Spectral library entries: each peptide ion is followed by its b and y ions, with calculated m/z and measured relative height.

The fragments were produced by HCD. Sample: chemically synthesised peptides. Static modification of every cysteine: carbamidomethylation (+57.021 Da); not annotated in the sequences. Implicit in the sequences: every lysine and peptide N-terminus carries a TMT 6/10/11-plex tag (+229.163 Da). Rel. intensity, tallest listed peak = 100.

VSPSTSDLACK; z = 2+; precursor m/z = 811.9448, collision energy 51
329.239 (100) <b1>; 376.276 (30) <y1>;
416.271 (51) <b2>; 513.323 (2) <b3>;
536.306 (23) <y2>; 600.355 (9) <b4>;
607.344 (12) <y3>; 701.403 (3) <b5>;
720.428 (7) <y4>; 788.435 (2) <b6>;
835.455 (2) <y5>; 903.462 (14) <b7>;
922.487 (1) <y6>

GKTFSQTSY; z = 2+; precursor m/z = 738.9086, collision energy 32
182.081 (11) <y1>; 269.113 (10) <y2>;
287.192 (3) <b1>; 370.161 (2) <y3>;
446.786 (21) <b4++>; 490.302 (36) <b5++>;
554.332 (100) <b6++>; 604.856 (71) <b7++>;
644.450 (7) <b2>; 648.372 (43) <b8++>;
745.497 (8) <b3>; 892.566 (9) <b4>;
979.598 (13) <b5>; 1107.656 (12) <b6>;
1190.625 (3) <y8>; 1208.704 (3) <b7>

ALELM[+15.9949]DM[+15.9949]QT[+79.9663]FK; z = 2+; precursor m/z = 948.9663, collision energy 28
301.207 (34) <b1>; 376.276 (66) <y1>;
414.291 (29) <b2>; 523.344 (100) <y2>;
543.334 (56) <b3>; 656.418 (29) <b4>;
803.453 (13) <b5>; 918.480 (44) <b6>;
979.452 (21) <y5>; 1193.574 (7) <b8>;
1354.599 (5) <y8>

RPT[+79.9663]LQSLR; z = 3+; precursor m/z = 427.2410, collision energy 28
175.119 (85) <y1>; 193.639 (25) <b1++>;
242.166 (12) <b2++>; 288.203 (18) <y2>;
332.673 (40) <b3++>; 375.235 (100) <y3>;
386.271 (10) <b1>; 453.244 (53) <b5++>;
483.324 (4) <b2>; 496.760 (22) <b6++>;
503.294 (97) <y4>; 553.302 (12) <b7++>;
616.378 (81) <y5>

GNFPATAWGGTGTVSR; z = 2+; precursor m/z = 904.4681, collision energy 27
175.119 (22) <y1>; 262.151 (6) <y2>;
287.192 (14) <b1>; 401.235 (38) <b2>;
519.289 (6) <y5>; 548.303 (100) <b3>;
620.336 (3) <y6>; 630.820 (5) <y13++>;
645.356 (8) <b4>; 677.358 (5) <y7>;
716.393 (16) <b5>; 734.379 (19) <y8>;
817.441 (19) <b6>; 888.478 (33) <b7>;
920.458 (21) <y9>; 991.496 (13) <y10>;
1074.557 (16) <b8>; 1092.543 (11) <y11>;
1131.578 (6) <b9>; 1163.580 (5) <y12>;
1260.633 (68) <y13>; 1289.648 (3) <b11>;
1407.702 (10) <y14>; 1521.745 (5) <y15>;
1633.817 (5) <b15>

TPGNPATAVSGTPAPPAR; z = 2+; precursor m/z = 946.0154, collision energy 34
175.119 (7) <y1>; 331.218 (100) <b1>;
343.209 (2) <y3>; 440.262 (22) <y4>;
485.292 (5) <b3>; 511.299 (2) <y5>;
598.325 (1) <y13++>; 599.335 (37) <b4>;
608.352 (18) <y6>; 646.852 (3) <y14++>;
696.388 (2) <b5>; 709.399 (3) <y7>;
766.421 (8) <y8>; 767.425 (8) <b6>;
780.910 (17) <y17++>; 853.453 (19) <y9>;
868.473 (5) <b7>; 939.510 (7) <b8>;
952.521 (13) <y10>; 1023.558 (13) <y11>;
1038.578 (7) <b9>; 1124.606 (13) <y12>;
1125.610 (7) <b10>; 1182.632 (2) <b11>;
1195.643 (5) <y13>; 1283.679 (6) <b12>;
1292.696 (43) <y14>; 1406.739 (4) <y15>;
1451.769 (6) <b14>; 1463.760 (4) <y16>;
1560.813 (58) <y17>

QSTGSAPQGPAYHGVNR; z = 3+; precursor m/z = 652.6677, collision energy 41
175.119 (27) <y1>; 289.162 (7) <y2>;
291.659 (18) <y5++>; 358.229 (27) <b1>;
373.191 (6) <y6++>; 388.230 (4) <y3>;
408.709 (3) <y7++>; 445.252 (61) <y4>;
457.236 (8) <y8++>; 485.746 (5) <y9++>;
546.308 (19) <b3>; 582.311 (46) <y5>;
603.330 (40) <b4>; 690.362 (100) <b5>;
745.374 (24) <y6>; 761.399 (78) <b6>;
816.411 (21) <y7>; 913.464 (40) <y8>;
970.485 (59) <y9>; 986.510 (10) <b8>;
1043.532 (6) <b9>; 1098.544 (12) <y10>;
1195.597 (12) <y11>

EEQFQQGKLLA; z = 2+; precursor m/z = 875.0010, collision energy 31
359.213 (19) <b1>; 488.255 (18) <b2>;
616.314 (21) <b3>; 673.481 (5) <y4>;
717.393 (89) <b8++>; 730.502 (26) <y5>;
763.382 (18) <b4>; 773.935 (98) <b9++>;
830.477 (100) <b10++>; 858.561 (18) <y6>;
891.441 (23) <b5>; 986.620 (16) <y7>;
1019.500 (23) <b6>; 1076.521 (8) <b7>;
1133.688 (16) <y8>; 1261.747 (15) <y9>;
1390.789 (23) <y10>

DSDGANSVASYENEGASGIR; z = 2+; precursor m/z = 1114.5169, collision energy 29
175.119 (22) <y1>; 345.197 (32) <b1>;
432.229 (6) <b2>; 547.256 (100) <b3>;
548.257 (6) <y10++>; 560.315 (28) <y6>;
604.278 (8) <b4>; 675.315 (17) <b5>;
689.358 (4) <y7>; 789.358 (21) <b6>;
803.401 (24) <y8>; 876.390 (23) <b7>;
932.443 (7) <y9>; 975.458 (27) <b8>;
1046.495 (26) <b9>; 1095.506 (12) <y10>;
1133.527 (11) <b10>; 1182.539 (30) <y11>;
1253.576 (47) <y12>; 1296.591 (7) <b11>;
1352.644 (15) <y13>; 1425.633 (14) <b12>;
1439.676 (18) <y14>; 1539.676 (5) <b13>;
1553.719 (14) <y15>; 1668.719 (11) <b14>;
1681.778 (61) <y17>; 1796.805 (6) <y18>;
1883.809 (19) <b17>

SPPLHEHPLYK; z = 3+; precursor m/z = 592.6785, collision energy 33
317.202 (15) <b1>; 375.242 (14) <y4++>;
376.276 (12) <y1>; 381.229 (22) <b5++>;
443.771 (10) <y5++>; 445.750 (36) <b6++>;
508.292 (2) <y6++>; 514.280 (41) <b7++>;
539.339 (22) <y2>; 562.806 (4) <b8++>;
576.822 (2) <y7++>; 619.348 (4) <b9++>;
624.392 (25) <b4>; 652.423 (15) <y3>;
681.890 (2) <y9++>; 700.880 (2) <b10++>;
730.417 (12) <y10++>; 749.476 (100) <y4>;
761.451 (13) <b5>; 886.535 (5) <y5>;
890.493 (28) <b6>; 1015.577 (2) <y6>;
1027.552 (7) <b7>

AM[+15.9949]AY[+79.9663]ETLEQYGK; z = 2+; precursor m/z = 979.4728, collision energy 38
301.207 (100) <b1>; 376.276 (50) <y1>;
433.297 (93) <y2>; 448.243 (21) <b2>;
519.280 (10) <b3>; 596.361 (70) <y3>;
724.419 (49) <y4>; 762.310 (6) <b4>;
853.462 (32) <y5>; 891.352 (5) <b5>;
966.546 (23) <y6>; 992.400 (2) <b6>;
1067.593 (14) <y7>; 1196.636 (9) <y8>;
1234.526 (4) <b8>; 1439.666 (6) <y9>;
1510.703 (7) <y10>

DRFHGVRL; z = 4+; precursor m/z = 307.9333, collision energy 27
132.102 (2) <y1>; 194.139 (4) <y3++>;
222.650 (4) <y4++>; 251.153 (64) <b2++>;
262.480 (38) <b4+++>; 281.487 (3) <b5+++>;
288.203 (46) <y2>; 291.180 (8) <y5++>;
295.512 (40) <y7+++>; 324.687 (12) <b3++>;
345.197 (61) <b1>; 364.714 (4) <y6++>;
387.271 (24) <y3>; 393.216 (21) <b4++>;
421.727 (15) <b5++>; 442.764 (14) <y7++>;
444.293 (100) <y4>; 471.261 (3) <b6++>